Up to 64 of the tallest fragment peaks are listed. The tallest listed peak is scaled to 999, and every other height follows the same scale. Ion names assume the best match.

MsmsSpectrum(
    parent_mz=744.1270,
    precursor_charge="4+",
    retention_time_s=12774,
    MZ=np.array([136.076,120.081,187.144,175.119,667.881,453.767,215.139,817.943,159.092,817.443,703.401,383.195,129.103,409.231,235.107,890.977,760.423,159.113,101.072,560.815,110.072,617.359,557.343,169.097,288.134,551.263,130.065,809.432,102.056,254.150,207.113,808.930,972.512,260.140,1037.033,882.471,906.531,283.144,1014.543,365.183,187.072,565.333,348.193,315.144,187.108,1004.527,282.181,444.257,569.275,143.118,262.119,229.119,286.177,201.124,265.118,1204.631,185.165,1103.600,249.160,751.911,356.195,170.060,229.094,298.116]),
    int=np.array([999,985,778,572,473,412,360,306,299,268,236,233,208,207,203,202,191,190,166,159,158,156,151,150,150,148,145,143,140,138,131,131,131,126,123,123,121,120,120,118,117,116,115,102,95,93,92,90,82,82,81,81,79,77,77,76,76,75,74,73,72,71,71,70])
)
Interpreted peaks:
| m/z | ion |
|---|---|
| 175.119 | y1 |
| 409.231 | y3 |
| 565.333 | y4 |
| 906.531 | y7 |
| 453.767 | y7²⁺ |
| 560.815 | y9²⁺ |
| 617.359 | y10²⁺ |
| 667.881 | y11²⁺ |
| 703.401 | y12²⁺ |
| 760.423 | y13²⁺ |
| 817.443 | y14²⁺ |
| 890.977 | y15²⁺ |
| 972.512 | y16²⁺ |
| 1037.033 | y17²⁺ |
| 187.072 | b2 |
| 1004.527 | y8-NH3 |
| 1103.600 | y9-NH3 |
| 751.911 | y13-NH3²⁺ |
| 808.930 | y14-NH3²⁺ |
| 882.471 | y15-NH3²⁺ |
| 383.195 | b4-H2O |
| 569.275 | b5-H2O |
| 102.056 | a1 |
| 159.113 | internal-SV-CO |
| 169.097 | internal-SV-H2O |
| 187.108 | internal-SV |
| 187.144 | internal-IT-CO |
| 201.124 | internal-VE-CO |
| 215.139 | internal-IT |
| 229.094 | internal-NN |
| 229.119 | internal-VE |
| 260.140 | internal-TW-CO |
| 262.119 | internal-FN |
| 286.177 | internal-ATI |
| 288.134 | internal-TW |
| 315.144 | internal-WQ |
| 101.072 | imm Q |
| 110.072 | imm H |
| 120.081 | imm F |
| 136.076 | imm Y |
| 159.092 | imm W |
| 809.432 | y14-NH3²⁺+i |
| 817.943 | y14²⁺+i |
Possible identities:
#1 EGITWQSVEYFNNATIVDLVERPHR (prob. 99%)
Theoretical neutral mass: 2972.4781 Da | Intensity explained: 81% | Bond coverage: 14 of 24 | From protein: Unconventional myosin-Ig (MYO1G, B0I1T2) | Location: 438-462 | Species: Homo sapiens | Measured neutral mass: 2972.479 Da | Order not shown by the fragments: E1-G2, I3-V8, V17-D18, L19-E21, P23-H24

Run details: The sample was taken from Homo sapiens. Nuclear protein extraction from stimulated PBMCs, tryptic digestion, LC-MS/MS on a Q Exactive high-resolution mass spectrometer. Conditions of this sample: material: peripheral blood mononuclear cells; treatment: inflammatory stimulation; extract: nuclear proteins; method: Q Exactive LC-MS/MS. The proteins were cleaved with trypsin. The technique used to fragment the peptides was HCD.